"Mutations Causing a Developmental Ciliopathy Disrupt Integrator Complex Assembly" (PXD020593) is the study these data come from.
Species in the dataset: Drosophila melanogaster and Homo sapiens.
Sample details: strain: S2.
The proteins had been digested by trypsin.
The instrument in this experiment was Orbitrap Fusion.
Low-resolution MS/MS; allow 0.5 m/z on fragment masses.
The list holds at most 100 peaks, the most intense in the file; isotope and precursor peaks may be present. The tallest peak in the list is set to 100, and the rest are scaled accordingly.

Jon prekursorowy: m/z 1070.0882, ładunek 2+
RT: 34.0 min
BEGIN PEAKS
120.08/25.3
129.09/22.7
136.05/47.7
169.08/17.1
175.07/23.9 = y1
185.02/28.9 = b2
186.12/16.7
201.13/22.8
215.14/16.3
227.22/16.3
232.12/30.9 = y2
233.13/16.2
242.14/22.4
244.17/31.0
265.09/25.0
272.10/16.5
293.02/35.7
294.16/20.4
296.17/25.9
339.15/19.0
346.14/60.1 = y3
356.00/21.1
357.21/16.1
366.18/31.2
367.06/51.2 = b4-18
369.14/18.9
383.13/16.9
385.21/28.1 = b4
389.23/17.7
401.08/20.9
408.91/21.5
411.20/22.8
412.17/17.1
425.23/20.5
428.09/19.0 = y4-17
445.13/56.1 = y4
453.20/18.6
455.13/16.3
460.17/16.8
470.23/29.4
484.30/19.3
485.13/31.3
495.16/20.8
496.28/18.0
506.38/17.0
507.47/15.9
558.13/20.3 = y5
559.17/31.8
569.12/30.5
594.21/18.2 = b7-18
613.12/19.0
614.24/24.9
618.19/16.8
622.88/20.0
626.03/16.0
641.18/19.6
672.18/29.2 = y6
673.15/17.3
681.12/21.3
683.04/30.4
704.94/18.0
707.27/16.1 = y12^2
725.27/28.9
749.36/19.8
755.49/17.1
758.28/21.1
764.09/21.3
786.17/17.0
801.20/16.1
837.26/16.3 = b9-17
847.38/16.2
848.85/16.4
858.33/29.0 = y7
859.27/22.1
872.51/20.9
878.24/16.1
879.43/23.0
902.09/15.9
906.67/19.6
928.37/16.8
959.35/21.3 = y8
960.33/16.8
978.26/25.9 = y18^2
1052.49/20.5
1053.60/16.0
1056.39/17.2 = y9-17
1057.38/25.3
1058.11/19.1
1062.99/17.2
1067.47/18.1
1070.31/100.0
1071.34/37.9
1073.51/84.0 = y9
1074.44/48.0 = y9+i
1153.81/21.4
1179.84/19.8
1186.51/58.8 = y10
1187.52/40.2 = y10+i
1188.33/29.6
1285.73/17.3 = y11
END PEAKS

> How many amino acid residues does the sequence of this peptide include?
Its length is 20 residues.

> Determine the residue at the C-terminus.
R = arginine.

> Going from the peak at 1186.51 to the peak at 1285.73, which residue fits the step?
The step is 99.22; valine (V) has residue mass 99.07 and matches it.

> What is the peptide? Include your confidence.
LALSLGGNQVLNTWNLVNGR
Confidence in the match: 99%

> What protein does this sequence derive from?
Uncharacterized protein (CG12608, C5I7E2, Drosophila melanogaster), residues 145 to 164.